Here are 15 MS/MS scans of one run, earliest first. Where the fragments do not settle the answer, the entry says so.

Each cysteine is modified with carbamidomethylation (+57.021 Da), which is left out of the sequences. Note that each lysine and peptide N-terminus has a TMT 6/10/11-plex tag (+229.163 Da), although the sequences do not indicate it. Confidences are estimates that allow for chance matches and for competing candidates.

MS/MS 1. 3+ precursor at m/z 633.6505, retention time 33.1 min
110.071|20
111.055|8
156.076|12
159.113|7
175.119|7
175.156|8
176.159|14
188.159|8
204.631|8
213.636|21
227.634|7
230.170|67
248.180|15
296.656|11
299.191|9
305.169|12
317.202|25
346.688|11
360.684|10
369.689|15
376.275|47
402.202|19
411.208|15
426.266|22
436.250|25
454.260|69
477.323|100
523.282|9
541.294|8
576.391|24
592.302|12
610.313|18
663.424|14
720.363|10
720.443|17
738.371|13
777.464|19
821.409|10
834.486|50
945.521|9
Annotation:
mz,ion
376.275,y1
477.323,y2
576.391,y3
663.424,y4
720.443,y5
777.464,y6
834.486,y7
317.202,b1
454.260,b2
227.634,b2(2+)
541.294,b3
945.521,y8-17
436.250,b2-18
523.282,b3-18
610.313,b4-98
738.371,b5-98
369.689,b5-98(2+)
426.266,a2
110.071,imm. H
230.170,tag ion
Match: SHSS(ph)QTQGGGSVTK (highly likely, 95%)
Modifications: phosphorylation on S4
Residues the ladder does not order: S4-Q7

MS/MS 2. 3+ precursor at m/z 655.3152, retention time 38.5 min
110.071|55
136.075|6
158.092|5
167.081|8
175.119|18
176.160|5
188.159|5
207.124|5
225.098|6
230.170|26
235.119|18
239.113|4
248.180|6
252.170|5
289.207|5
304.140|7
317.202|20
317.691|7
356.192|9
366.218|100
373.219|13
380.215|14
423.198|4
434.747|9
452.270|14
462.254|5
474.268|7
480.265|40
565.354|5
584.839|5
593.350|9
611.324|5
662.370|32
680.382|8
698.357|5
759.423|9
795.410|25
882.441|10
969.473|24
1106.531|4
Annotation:
mz,ion
175.119,y1
373.219,y3
474.268,y4
611.324,y5
698.357,y6
795.410,y7
882.441,y8
969.473,y9
1106.531,y10
317.202,b1
480.265,b2
593.350,b3
158.092,y1-17
356.192,y3-17
462.254,b2-18
662.370,b4-98
759.423,b5-98
289.207,a1
452.270,a2
565.354,a3
207.124,int(PH-28)
225.098,int(HS)
235.119,int(PH)
239.113,int(HT)
423.198,int(PSHT)
110.071,imm. H
136.075,imm. Y
230.170,tag ion
Match: SYIS(ph)PHSSPSHTPTR via the M+1 peak (almost certain, 99%)
Modifications: phosphorylation on S4
Residues the ladder does not order: S4-P5, P13-T14

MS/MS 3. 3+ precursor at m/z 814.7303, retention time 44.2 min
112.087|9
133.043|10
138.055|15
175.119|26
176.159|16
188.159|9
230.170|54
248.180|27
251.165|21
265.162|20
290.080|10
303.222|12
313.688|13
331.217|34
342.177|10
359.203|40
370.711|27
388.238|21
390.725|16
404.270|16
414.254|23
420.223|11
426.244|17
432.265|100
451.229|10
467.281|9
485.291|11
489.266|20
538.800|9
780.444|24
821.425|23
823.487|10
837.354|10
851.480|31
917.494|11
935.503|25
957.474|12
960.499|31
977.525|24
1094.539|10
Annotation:
mz,ion
175.119,y1
359.203,y3
370.711,y6(2+)
331.217,b1
432.265,b2
780.444,b6
851.480,b7
342.177,y3-17
977.525,y9-98
489.266,y9-98(2+)
538.800,y10-98(2+)
414.254,b2-18
303.222,a1
404.270,a2
823.487,a7
290.080,int(CE)
420.223,int(PPPGA)
451.229,int(PPGAQ)
112.087,imm. R-17
133.043,imm. C(cam)
230.170,tag ion
Match: TTPPPGAQCEVPAS(ph)PQRPSR (highly likely, 90%)
Modifications: phosphorylation on S14
Residues the ladder does not order: P3-G6, Q8-S14, P15-R17, P18-S19

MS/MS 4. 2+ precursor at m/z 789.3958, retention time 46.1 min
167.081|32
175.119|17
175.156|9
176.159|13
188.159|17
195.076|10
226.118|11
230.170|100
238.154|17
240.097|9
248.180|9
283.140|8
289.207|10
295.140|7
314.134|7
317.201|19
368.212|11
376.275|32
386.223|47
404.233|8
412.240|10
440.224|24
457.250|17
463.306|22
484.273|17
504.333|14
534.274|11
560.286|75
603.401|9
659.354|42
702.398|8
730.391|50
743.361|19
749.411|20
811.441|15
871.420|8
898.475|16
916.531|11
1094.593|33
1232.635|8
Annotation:
mz,ion
175.119,y1
457.250,y4
811.441,y8
898.475,y9
1094.593,y11
317.201,b1
440.224,y4-17
386.223,b2-98
289.207,a1
283.140,int(PGQ)
230.170,tag ion
Match: SS(ph)PVSPASVPGQR (highly likely, 95%)
Modifications: phosphorylation on S2
Residues the ladder does not order: P3-V4, P6-V9, P10-Q12

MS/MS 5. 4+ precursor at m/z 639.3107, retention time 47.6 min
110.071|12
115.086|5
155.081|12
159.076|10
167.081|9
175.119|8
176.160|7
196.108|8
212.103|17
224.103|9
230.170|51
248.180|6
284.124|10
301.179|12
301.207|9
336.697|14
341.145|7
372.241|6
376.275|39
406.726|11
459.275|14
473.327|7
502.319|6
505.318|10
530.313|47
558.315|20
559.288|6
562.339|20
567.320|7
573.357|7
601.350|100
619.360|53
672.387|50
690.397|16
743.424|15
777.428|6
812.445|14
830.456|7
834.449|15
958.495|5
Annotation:
mz,ion
376.275,y1
505.318,y2
562.339,y3
619.360,y4
690.397,y5
777.428,y6
834.449,y7
559.288,y10(2+)
301.207,b1
372.241,b2
459.275,b3
530.313,b4
601.350,b5
672.387,b6
743.424,b7
830.456,b8
301.179,y4-18(2+)
336.697,y5-18(2+)
812.445,b8-18
502.319,a4
573.357,a5
155.081,int(PG)
159.076,int(AS)
212.103,int(GPG)
284.124,int(PGE)
341.145,int(GPGE)
230.170,tag ion
Match: AASAAAASAASGS(ph)PGPGEGSAGGEK (more likely than not, 65%); else AASAAAASAAS(ph)GSPGPGEGSAGGEK (less likely, 20%); else AASAAAAS(ph)AASGSPGPGEGSAGGEK (less likely, 10%)
Positional isomers that this scan does not fully resolve.

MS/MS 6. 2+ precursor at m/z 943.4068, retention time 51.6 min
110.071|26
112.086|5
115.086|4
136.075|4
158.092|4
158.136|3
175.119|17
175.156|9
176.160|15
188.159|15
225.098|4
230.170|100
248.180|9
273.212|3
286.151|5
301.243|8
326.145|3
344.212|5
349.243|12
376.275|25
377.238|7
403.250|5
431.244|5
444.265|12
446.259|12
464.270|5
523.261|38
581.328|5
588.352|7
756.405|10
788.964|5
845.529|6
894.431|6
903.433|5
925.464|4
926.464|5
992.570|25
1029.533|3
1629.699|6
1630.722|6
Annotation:
mz,ion
175.119,y1
523.261,y4
377.238,b1
464.270,b2
158.092,y1-17
286.151,y2-17
446.259,b2-18
925.464,b6-98
349.243,a1
110.071,imm. H
112.086,imm. R-17
136.075,imm. Y
230.170,tag ion
926.464,b6-98+i
Match: FSYT(ph)SQHSDYGQR via the M+1 peak (less likely, 35%); else FSYTS(ph)QHSDYGQR via the M+1 peak (less likely, 30%); else FSYTSQHS(ph)DYGQR via the M+1 peak (less likely, 15%); else FS(ph)YTSQHSDYGQR via the M+1 peak (less likely, 5%)
Positional isomers that this scan does not fully resolve.

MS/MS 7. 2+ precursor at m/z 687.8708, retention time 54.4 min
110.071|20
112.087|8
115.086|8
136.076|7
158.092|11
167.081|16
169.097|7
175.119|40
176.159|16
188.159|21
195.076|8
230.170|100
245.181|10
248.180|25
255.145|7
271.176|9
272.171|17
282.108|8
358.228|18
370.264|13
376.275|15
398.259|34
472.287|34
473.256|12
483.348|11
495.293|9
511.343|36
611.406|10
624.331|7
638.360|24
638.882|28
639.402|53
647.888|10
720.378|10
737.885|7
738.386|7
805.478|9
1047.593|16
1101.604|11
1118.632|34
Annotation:
mz,ion
175.119,y1
472.287,y4
398.259,b2
511.343,b3
639.402,b4
158.092,y1-17
271.176,y2-17
638.360,y6-98
805.478,b6-98
370.264,a2
483.348,a3
611.406,a4
638.882,precursor-98(2+)
112.087,imm. R-17
230.170,tag ion
Match: PALQPS(ph)PSIR (almost certain, 99%)
Modifications: phosphorylation on S6
Residues the ladder does not order: P1-A2, P5-S6, P7-I9

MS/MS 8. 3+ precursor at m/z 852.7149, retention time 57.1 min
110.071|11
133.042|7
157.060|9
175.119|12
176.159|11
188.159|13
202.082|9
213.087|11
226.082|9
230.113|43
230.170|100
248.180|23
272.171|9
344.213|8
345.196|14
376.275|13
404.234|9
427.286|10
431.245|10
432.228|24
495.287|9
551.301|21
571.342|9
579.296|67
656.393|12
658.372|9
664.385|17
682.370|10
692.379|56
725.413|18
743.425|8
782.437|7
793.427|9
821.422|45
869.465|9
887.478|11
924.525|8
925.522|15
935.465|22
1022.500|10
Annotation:
mz,ion
230.113,y2
345.196,b1
432.228,b2
579.296,b3
692.379,b4
821.422,b5
935.465,b6
1022.500,b7
213.087,y2-17
656.393,y4-98
743.425,y5-98
887.478,y7-98
404.234,a2
551.301,a3
664.385,a4
793.427,a5
202.082,int(NS)
133.042,imm. C(cam)
230.170,tag ion
Match: DSFIENSSSNCTSGSS(ph)KPN (more likely than not, 70%); else DSFIENSSSNCTSGS(ph)SKPN (less likely, 20%)
Positional isomers that this scan does not fully resolve.

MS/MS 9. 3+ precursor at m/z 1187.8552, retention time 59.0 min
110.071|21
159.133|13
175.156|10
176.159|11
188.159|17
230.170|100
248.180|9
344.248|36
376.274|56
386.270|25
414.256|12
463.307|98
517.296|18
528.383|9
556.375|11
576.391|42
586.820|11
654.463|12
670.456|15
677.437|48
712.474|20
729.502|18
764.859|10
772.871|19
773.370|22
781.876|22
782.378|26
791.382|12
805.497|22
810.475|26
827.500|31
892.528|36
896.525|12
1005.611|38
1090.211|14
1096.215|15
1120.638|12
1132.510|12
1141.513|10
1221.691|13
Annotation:
mz,ion
376.274,y1
463.307,y2
576.391,y3
677.437,y4
805.497,y5
892.528,y6
1005.611,y7
1120.638,y8
1221.691,y9
386.270,b1
556.375,b3
712.474,b4
827.500,b5
414.256,b5(2+)
810.475,b5-17
896.525,b6-98
517.296,b7-98(2+)
528.383,a3
110.071,imm. H
230.170,tag ion
Match: RGLRDS(ph)HSSEEDEAS(ph)S(ph)QTDLSQTISK (less likely, 15%); else RGLRDS(ph)HS(ph)SEEDEAS(ph)SQTDLSQTISK (less likely, 15%); else RGLRDS(ph)HSS(ph)EEDEAS(ph)SQTDLSQTISK (less likely, 15%); else RGLRDS(ph)HS(ph)SEEDEASS(ph)QTDLSQTISK (less likely, 15%)
Positional isomers that this scan does not fully resolve.

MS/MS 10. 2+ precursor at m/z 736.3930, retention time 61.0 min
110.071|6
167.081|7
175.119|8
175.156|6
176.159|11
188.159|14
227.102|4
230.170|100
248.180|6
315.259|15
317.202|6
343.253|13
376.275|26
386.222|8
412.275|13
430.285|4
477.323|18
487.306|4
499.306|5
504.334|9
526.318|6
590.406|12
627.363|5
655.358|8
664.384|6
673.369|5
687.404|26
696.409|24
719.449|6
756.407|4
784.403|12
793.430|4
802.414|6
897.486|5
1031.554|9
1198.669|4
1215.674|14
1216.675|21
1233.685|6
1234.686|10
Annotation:
mz,ion
376.275,y1
477.323,y2
590.406,y3
719.449,y4
343.253,b1
1031.554,y7-98
412.275,b2-98
526.318,b3-98
655.358,b4-98
784.403,b5-98
897.486,b6-98
315.259,a1
687.404,precursor-98(2+)
230.170,tag ion
Match: LS(ph)NEELTK (almost certain, 99%)
Modifications: phosphorylation on S2
Residues the ladder does not order: S2-E4

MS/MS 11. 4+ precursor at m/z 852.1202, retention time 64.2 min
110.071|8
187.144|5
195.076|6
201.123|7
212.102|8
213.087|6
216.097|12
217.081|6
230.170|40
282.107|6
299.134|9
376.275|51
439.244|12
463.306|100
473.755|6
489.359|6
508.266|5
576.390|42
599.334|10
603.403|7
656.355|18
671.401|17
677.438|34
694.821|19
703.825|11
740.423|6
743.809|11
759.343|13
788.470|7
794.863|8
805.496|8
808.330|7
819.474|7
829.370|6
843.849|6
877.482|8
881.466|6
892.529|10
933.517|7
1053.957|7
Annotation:
mz,ion
376.275,y1
463.306,y2
576.390,y3
677.438,y4
805.496,y5
892.529,y6
671.401,b4
788.470,y5-17
740.423,b5-98
877.482,b6-98
439.244,b6-98(2+)
201.123,int(LS)
216.097,int(SQ)
217.081,int(TD)
110.071,imm. H
230.170,tag ion
Match: GLRDS(ph)HS(ph)S(ph)EEDEASSQTDLSQTISK (less likely, 15%); else GLRDS(ph)HS(ph)SEEDEAS(ph)SQTDLSQTISK (less likely, 10%); else GLRDS(ph)HSS(ph)EEDEAS(ph)SQTDLSQTISK (less likely, 10%); else GLRDS(ph)HS(ph)SEEDEASS(ph)QTDLSQTISK (less likely, 10%)
Positional isomers that this scan does not fully resolve.

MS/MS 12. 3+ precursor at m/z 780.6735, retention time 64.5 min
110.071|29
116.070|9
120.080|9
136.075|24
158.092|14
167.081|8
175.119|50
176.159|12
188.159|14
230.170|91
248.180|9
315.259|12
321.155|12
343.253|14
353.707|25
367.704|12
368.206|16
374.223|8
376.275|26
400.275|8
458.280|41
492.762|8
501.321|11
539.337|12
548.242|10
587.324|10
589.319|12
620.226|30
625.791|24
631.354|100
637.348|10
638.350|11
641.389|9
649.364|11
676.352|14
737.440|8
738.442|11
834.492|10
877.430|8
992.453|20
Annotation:
mz,ion
175.119,y1
343.253,b1
458.280,b2
589.319,b3
676.352,b4
877.430,b6
992.453,b7
158.092,y1-17
321.155,y2-17
631.354,y5-98
625.791,y10-98(2+)
315.259,a1
136.075,imm. Y
230.170,tag ion
Match: IDMSSNN(deam)GCMRDPT(ph)LYR (highly likely, 90%)
Modifications: deamidation on N7 and phosphorylation on T14
Residues the ladder does not order: S5-N6, G8-Y16

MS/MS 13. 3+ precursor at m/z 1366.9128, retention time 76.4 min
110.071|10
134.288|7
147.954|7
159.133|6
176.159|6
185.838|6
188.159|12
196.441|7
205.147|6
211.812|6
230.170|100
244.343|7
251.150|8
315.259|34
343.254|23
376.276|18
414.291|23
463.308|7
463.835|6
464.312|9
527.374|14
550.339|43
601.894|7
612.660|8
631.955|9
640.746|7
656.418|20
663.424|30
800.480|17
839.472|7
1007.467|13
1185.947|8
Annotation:
mz,ion
376.276,y1
463.308,y2
550.339,y3
663.424,y4
800.480,y5
343.254,b1
414.291,b2
527.374,b3
656.418,b4
315.259,a1
251.150,int(HL)
110.071,imm. H
230.170,tag ion
Match: IALES(ph)EGRPEEQMESDNCSGGDDDWT(ph)HLSSK via the M+1 peak (less likely, 20%); else IALES(ph)EGRPEEQMESDNCS(ph)GGDDDWTHLSSK via the M+1 peak (less likely, 15%); else IALES(ph)EGRPEEQMES(ph)DNCSGGDDDWTHLSSK via the M+1 peak (less likely, 15%); else IALESEGRPEEQMES(ph)DNCSGGDDDWT(ph)HLSSK via the M+1 peak (less likely, 15%)
Positional isomers that this scan does not fully resolve.

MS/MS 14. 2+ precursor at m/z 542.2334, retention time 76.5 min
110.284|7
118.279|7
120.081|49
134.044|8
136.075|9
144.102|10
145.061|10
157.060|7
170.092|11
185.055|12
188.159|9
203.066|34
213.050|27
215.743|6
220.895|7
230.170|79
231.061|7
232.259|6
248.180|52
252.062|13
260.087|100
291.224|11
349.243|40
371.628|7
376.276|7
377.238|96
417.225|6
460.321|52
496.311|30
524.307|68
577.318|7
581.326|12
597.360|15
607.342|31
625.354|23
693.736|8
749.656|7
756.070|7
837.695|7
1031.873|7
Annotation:
mz,ion
134.044,y1
377.238,b1
524.307,b2
625.354,b3
203.066,y2-98
260.087,y3-98
607.342,b3-18
349.243,a1
496.311,a2
597.360,a3
120.081,imm. F
230.170,tag ion
Match: FFTTGS(ph)D (more likely than not, 80%); else FFTT(ph)GSD (less likely, 15%)
Positional isomers that this scan does not fully resolve.

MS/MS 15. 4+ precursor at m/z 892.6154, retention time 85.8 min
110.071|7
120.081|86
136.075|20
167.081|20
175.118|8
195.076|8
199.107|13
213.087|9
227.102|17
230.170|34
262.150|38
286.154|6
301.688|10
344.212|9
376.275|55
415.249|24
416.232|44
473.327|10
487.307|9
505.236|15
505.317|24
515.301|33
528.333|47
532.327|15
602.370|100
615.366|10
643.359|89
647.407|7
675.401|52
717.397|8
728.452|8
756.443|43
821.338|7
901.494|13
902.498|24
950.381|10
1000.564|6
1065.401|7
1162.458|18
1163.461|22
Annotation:
mz,ion
376.275,y1
505.317,y2
602.370,y3
301.688,y3(2+)
717.397,y4
416.232,b2
515.301,b3
643.359,b4
756.443,b5
487.307,a3
615.366,a4
728.452,a5
199.107,int(PE-28)
213.087,int(DP)
227.102,int(PE)
110.071,imm. H
120.081,imm. F
136.075,imm. Y
230.170,tag ion
Match: ADVQLFMDDDS(ph)YSHHS(ph)GLEY(ph)ADPEK (less likely, 15%); else ADVQLFMDDDSYS(ph)HHS(ph)GLEY(ph)ADPEK (less likely, 15%); else ADVQLFMDDDS(ph)YS(ph)HHSGLEY(ph)ADPEK (less likely, 10%); else ADVQLFMDDDS(ph)YS(ph)HHS(ph)GLEYADPEK (less likely, 10%)
Positional isomers that this scan does not fully resolve.

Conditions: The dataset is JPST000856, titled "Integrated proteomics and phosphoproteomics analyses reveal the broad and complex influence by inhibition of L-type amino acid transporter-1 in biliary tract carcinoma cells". Sample source (organism): Homo sapiens. Protease: trypsin. MS used: Q Exactive.